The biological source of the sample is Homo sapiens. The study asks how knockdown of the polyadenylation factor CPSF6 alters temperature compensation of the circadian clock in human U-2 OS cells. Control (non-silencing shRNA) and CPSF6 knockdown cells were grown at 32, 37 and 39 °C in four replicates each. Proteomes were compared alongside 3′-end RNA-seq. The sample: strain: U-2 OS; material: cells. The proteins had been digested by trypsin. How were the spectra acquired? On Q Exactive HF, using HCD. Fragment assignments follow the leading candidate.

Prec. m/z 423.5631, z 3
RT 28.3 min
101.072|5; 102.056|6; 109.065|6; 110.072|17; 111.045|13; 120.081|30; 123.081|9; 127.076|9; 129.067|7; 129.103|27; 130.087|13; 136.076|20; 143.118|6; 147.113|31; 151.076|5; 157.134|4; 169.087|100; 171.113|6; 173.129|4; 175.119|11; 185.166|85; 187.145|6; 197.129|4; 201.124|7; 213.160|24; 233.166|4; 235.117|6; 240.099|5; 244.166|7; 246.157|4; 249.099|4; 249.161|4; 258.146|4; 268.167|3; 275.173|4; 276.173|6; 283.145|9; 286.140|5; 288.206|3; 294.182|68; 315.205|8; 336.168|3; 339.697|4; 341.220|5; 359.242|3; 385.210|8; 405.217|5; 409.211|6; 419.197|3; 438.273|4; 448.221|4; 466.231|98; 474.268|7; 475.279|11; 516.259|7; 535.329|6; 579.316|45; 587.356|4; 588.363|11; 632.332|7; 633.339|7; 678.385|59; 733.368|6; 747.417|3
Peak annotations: 147.113 is y1, 129.103 is y1-H2O, 110.072 is imm. H, 130.087 is y1-NH3, 475.279 is y4, 588.363 is y5, 516.259 is b5-H2O, 235.117 is b2, 101.072 is imm. Q, 258.146 is y2-NH3, 275.173 is y2, 336.168 is b3
Sequences that fit: {"HPTPTM[Oxidation]LSIQK": "probable, 90%"}
Monoisotopic mass: 1267.6595 Da
Error: +6.3 ppm
Explained intensity: 15%
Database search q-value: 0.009
Measured neutral mass: 1267.667 Da
Order taken from the database: H1-P2, P4-M6, S8-I9